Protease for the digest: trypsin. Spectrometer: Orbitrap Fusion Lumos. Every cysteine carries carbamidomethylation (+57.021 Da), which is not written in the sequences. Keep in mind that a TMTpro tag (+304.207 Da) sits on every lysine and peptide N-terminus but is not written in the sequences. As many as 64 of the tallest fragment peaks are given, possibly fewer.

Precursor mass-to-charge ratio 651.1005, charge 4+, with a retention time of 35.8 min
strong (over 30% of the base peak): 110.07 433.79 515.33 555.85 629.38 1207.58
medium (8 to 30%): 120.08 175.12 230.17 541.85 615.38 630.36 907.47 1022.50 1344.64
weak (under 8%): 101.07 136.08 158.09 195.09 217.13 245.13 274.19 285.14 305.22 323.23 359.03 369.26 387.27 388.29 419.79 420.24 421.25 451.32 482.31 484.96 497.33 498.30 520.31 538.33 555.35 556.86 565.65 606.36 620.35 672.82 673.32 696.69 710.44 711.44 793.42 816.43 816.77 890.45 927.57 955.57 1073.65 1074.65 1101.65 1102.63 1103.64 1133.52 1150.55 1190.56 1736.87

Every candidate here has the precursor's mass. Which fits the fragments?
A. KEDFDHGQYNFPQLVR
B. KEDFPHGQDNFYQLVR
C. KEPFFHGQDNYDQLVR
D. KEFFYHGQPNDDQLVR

C fits best.

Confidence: near certain
Fragment matches: 175.12: y1, 274.19: y2, 387.27: y3, 515.33: y4, 630.36: y5, 793.42: y6, 907.47: y7, 1022.50: y8, 1150.55: y9, 1207.58: y10, 1344.64: y11, 672.82: y11++, 369.26: b1++, 433.79: b2++, 482.31: b3++, 555.85: b4++, 629.38: b5++, 565.65: b9+++, 158.09: y1-NH3, 498.30: y4-NH3, 1133.52: y9-NH3, 1190.56: y10-NH3, 195.09: internal HG, 217.13: internal PF-CO, 245.13: internal PF, 285.14: internal FH, 101.07: immonium Q, 110.07: immonium H, 120.08: immonium F, 136.08: immonium Y, 305.22: tag ion, 673.32: y11++ isotope